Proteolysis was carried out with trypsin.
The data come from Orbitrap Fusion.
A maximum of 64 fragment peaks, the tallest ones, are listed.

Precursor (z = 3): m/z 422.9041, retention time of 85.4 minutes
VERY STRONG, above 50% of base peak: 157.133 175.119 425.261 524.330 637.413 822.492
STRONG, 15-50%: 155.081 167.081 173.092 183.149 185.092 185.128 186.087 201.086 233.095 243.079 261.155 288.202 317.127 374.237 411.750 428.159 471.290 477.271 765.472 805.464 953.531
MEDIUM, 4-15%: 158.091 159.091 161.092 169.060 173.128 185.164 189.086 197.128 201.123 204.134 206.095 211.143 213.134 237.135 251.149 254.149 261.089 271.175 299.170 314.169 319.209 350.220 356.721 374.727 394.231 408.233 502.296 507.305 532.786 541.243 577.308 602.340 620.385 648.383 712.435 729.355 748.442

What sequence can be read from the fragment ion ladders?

A precursor at m/z 422.9041 with charge 3+ means a neutral mass of 1265.690 Da.

y fragments, read from the C-terminus, starting with one water and one proton (19.018):
y1 175.119: +156.101 = R
y2 288.202: +113.083 = L/I
y3 425.261: +137.059 = H
y4 524.330: +99.069 = V
y5 637.413: +113.083 = L/I
y6 765.472: +128.059 = Q
y7 822.492: +57.020 = G
y8 953.531: +131.039 = M
Delta mass, final y ion to intact peptide (MH+): 313.17 = a stretch that the mass alone does not identify

b ladder, starting at 1.007 for a proton, read from the N-terminus:
b2 185.128: +184.121 = tentatively A + L/I, order unknown
b3 314.169: +129.041 = E

These singly charged ions give only part of the sequence: <gap 184.121>EMGQLVHLR. Mass does not tell L from I, so L stands for either.

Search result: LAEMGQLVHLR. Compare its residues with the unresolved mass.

184.121: LA, 184.121 by calculation
Total: 1265.691 Da calculated, 1265.690 Da from the precursor.

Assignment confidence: firm
Assignments: a2 at 157.13, y1-NH3 at 158.09, internal AE-CO at 173.09, y1 at 175.12, b2 at 185.13, internal GQ at 186.09, internal AE at 201.09, y3 2+ at 213.13, internal EM-CO at 233.10, internal VH at 237.14, internal EM-H2O at 243.08, internal HL at 251.15, internal EM at 261.09, y2-NH3 at 271.18, y2 at 288.20, internal GQL at 299.17, b3 at 314.17, internal MGQ at 317.13, y5 2+ at 319.21, internal LVH at 350.22, y6-NH3 2+ at 374.73, y3-NH3 at 408.23, y7 2+ at 411.75, y3 at 425.26, y8 2+ at 477.27, y4-NH3 at 507.31, y4 at 524.33, y9-H2O 2+ at 532.79, y10 2+ at 577.31, y5-NH3 at 620.39, y5 at 637.41, y6-NH3 at 748.44, y6 at 765.47, y7-NH3 at 805.46, y7 at 822.49, y8 at 953.53